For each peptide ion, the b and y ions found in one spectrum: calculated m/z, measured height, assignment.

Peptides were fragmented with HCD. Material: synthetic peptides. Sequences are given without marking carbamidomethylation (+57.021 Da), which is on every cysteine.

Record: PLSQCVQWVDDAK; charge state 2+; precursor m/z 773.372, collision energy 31
147.113   62 "y1+";
211.144   95 "b2+";
218.150   65 "y2+";
298.176   41 "b3+";
333.177   33 "y3+";
367.179   17 "y6++";
426.235   23 "b4+";
448.204   50 "y4+";
547.272   52 "y5+";
586.265   17 "b5+";
668.304   12 "y11++";
685.334   30 "b6+";
724.846   8 "y12++";
733.352   79 "y6+";
813.392   29 "b7+";
861.410   56 "y7+";
960.479   38 "y8+";
999.472   15 "b8+";
1098.540   10 "b9+";
1120.509   57 "y9+";
1213.567   9 "b10+";
1248.568   21 "y10+";
1328.594   11 "b11+";
1335.600   100 "y11+";
1448.684   25 "y12+"

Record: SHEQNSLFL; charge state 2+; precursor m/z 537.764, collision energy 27
132.102   25 "y1+";
225.098   4 "b2+";
279.170   87 "y2+";
298.625   2 "b5++";
342.141   22 "b6++";
354.141   6 "b3+";
398.683   5 "b7++";
472.217   2 "b8++";
482.199   6 "b4+";
596.242   14 "b5+";
683.274   51 "b6+";
796.358   100 "b7+";
943.427   34 "b8+"

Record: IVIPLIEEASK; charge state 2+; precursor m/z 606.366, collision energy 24
147.113   1 "y1+";
213.160   92 "b2+";
234.145   1 "y2+";
305.182   1 "y3+";
326.244   29 "b3+";
395.221   1 "y7++";
423.297   1 "b4+";
434.225   1 "y4+";
443.748   46 "y8++";
500.290   47 "y9++";
536.381   1 "b5+";
549.824   1 "y10++";
563.267   2 "y5+";
649.465   1 "b6+";
676.351   3 "y6+";
789.435   3 "y7+";
886.488   100 "y8+";
999.572   21 "y9+";
1098.641   2 "y10+"

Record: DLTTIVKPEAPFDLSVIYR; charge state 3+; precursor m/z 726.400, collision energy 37
175.119   78 "y1+";
229.118   80 "b2+";
338.182   24 "y2+";
431.214   29 "b4+";
451.266   34 "y3+";
550.335   50 "y4+";
637.367   96 "y5+";
750.451   79 "y6+";
865.478   72 "y7+";
997.556   16 "b9+";
1012.546   55 "y8+";
1068.594   16 "b10+";
1109.599   72 "y9+";
1180.636   27 "y10+";
1406.731   100 "y12+"

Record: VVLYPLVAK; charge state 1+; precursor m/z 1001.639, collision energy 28
199.144   7 "b2+";
312.228   29 "b3+";
475.292   7 "b4+";
527.355   100 "y5+";
572.344   9 "b5+";
685.428   16 "b6+";
690.419   21 "y6+";
784.497   11 "b7+";
803.503   10 "y7+"

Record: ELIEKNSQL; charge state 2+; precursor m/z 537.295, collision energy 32
132.102   28 "y1+";
243.134   100 "b2+";
260.160   5 "y2+";
295.169   6 "y5++";
356.218   6 "b3+";
407.719   6 "b7++";
416.232   4 "y7++";
461.235   6 "y4+";
485.261   19 "b4+";
589.330   49 "y5+";
718.373   66 "y6+";
727.398   5 "b6+";
814.430   27 "b7+";
831.457   67 "y7+";
942.489   3 "b8+";
944.541   2 "y8+"

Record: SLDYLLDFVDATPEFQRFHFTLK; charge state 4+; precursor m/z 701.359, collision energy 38
147.113   33 "y1+";
201.123   67 "b2+";
260.197   30 "y2+";
316.150   82 "b3+";
361.245   35 "y3+";
479.214   25 "b4+";
508.313   29 "y4+";
592.298   26 "b5+";
612.338   14 "y9++";
645.372   8 "y5+";
705.382   9 "b6+";
725.385   100 "y11++";
775.909   30 "y12++";
811.428   23 "y13++";
820.409   14 "b7+";
868.941   73 "y14++";
918.476   27 "y15++";
948.541   12 "y7+";
1049.523   15 "y17++";
1223.668   8 "y9+";
1449.764   37 "y11+"

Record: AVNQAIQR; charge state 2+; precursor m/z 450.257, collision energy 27
171.113   28 "b2+";
175.119   48 "y1+";
303.178   28 "y2+";
365.204   19 "y6++";
416.262   27 "y3+";
487.299   45 "y4+";
615.357   32 "y5+";
729.400   100 "y6+"

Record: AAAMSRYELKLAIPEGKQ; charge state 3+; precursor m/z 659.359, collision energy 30
143.081   14 "b2+";
147.076   60 "y1+";
214.119   10 "b3+";
275.171   6 "y2+";
279.648   3 "y5++";
332.193   18 "y3+";
336.190   2 "y6++";
345.159   2 "b4+";
440.703   2 "b8++";
461.235   3 "y4+";
492.298   5 "y9++";
548.840   4 "y10++";
558.288   100 "y5+";
561.292   8 "b10++";
588.292   6 "b6+";
617.834   35 "b11++";
653.353   34 "b12++";
671.372   16 "y6+";
709.895   12 "b13++";
742.409   21 "y7+";
751.356   3 "b7+";
816.459   3 "y14++";
822.943   7 "b15++";
851.453   12 "b16++";
855.493   15 "y8+";
880.398   22 "b8+";
881.980   3 "y15++";
915.501   22 "b17++";
917.498   9 "y16++";
993.482   37 "b9+";
1121.577   9 "b10+";
1305.698   2 "b12+";
1418.782   7 "b13+"

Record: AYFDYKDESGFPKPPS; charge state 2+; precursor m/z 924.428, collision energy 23
203.103   5 "y2+";
235.108   5 "b2+";
300.155   100 "y3+";
382.176   1 "b3+";
428.250   3 "y4+";
497.203   6 "b4+";
525.303   21 "y5+";
660.266   4 "b5+";
672.372   3 "y6+";
676.330   8 "y12++";
729.393   3 "y7+";
733.844   4 "y13++";
774.854   1 "b13++";
788.361   2 "b6+";
807.378   13 "y14++";
816.425   4 "y8+";
823.380   15 "b14++";
871.907   3 "b15++";
888.909   3 "y15++";
903.388   4 "b7+";
945.468   4 "y9+";
1032.431   6 "b8+";
1060.495   9 "y10+";
1119.463   4 "b9+";
1176.484   3 "b10+";
1188.589   4 "y11+";
1323.553   25 "b11+";
1351.653   4 "y12+";
1420.606   1 "b12+";
1466.680   2 "y13+";
1548.701   29 "b13+";
1613.748   1 "y14+"

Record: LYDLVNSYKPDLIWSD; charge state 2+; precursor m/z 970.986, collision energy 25
221.077   19 "y2+";
277.155   11 "b2+";
392.182   65 "b3+";
407.156   100 "y3+";
505.266   31 "b4+";
520.240   8 "y4+";
604.334   26 "b5+";
711.369   9 "b12++";
718.377   13 "b6+";
767.911   9 "b13++";
805.409   14 "b7+";
845.404   30 "y7+";
860.951   25 "b14++";
904.467   19 "b15++";
968.472   13 "b8+";
973.499   18 "y8+";
1096.567   11 "b9+";
1136.562   16 "y9+";
1223.594   20 "y10+";
1308.647   5 "b11+";
1337.637   58 "y11+";
1421.731   28 "b12+";
1436.706   17 "y12+";
1534.815   94 "b13+";
1549.790   5 "y13+";
1664.817   6 "y14+"

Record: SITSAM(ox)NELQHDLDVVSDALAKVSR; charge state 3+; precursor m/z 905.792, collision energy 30
175.119   43 "y1+";
201.123   79 "b2+";
262.151   19 "y2+";
302.171   17 "b3+";
473.769   16 "y9++";
560.352   34 "y5+";
673.436   14 "y6+";
744.473   30 "y7+";
786.354   30 "b14++";
859.500   28 "y8+";
933.508   20 "y17++";
946.532   100 "y9+";
998.029   19 "y18++";
1045.600   50 "y10+";
1055.050   32 "y19++";
1128.568   15 "y20++";
1207.603   37 "y22++";
1258.126   47 "y23++";
1259.695   29 "y12+";
1487.806   14 "y14+"